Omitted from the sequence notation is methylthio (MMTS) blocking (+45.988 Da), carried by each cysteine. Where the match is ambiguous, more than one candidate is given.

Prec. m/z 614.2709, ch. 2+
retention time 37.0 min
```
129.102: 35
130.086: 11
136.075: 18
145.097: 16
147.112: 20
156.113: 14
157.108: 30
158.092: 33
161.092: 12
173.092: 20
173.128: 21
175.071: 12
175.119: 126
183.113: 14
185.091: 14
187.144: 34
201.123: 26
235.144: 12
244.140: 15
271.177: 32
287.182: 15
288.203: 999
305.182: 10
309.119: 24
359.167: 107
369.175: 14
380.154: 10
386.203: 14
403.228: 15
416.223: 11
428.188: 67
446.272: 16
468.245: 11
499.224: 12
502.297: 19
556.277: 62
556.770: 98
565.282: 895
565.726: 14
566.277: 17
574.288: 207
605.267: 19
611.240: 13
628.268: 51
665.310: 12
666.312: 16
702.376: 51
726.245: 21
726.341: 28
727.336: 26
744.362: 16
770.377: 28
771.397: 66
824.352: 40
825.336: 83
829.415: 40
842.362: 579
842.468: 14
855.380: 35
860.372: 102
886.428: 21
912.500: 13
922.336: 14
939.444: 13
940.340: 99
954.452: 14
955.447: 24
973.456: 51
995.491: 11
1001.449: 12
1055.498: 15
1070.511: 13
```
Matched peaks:
- y1-H2O, 157.108
- y1-NH3, 158.092
- y1, 175.119
- b2, 244.140
- y2-NH3, 271.177
- y2, 288.203
- b3, 359.167
- y3-NH3, 386.203
- y3, 403.228
- b4-H3PO4, 428.188
- b5-H3PO4, 499.224
- y4, 502.297
- prec-H3PO4^2+, 565.282
- prec-H2O^2+, 605.267
- b6-H3PO4, 628.268
- y6, 702.376
- b6, 726.245
- b7-H3PO4, 727.336
- y7-H3PO4, 771.397
- b8-H3PO4, 842.362
- y8-H3PO4, 886.428
- b8-H2O, 922.336
- b8, 940.340
- b9-H3PO4, 955.447
- y9-H3PO4, 973.456
Peptide call: RSDS(ph)AEVDLR
Confidence: 0.99
Share of listed intensity explained: 72%
Bond coverage: 7 of 9
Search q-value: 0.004
Stretches of unproven order: R1-S2, A5-E6

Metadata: Source organism: Marchantia polymorpha. The protease here was trypsin. Instrument used: Orbitrap Exploris 480. Fragmentation used: HCD.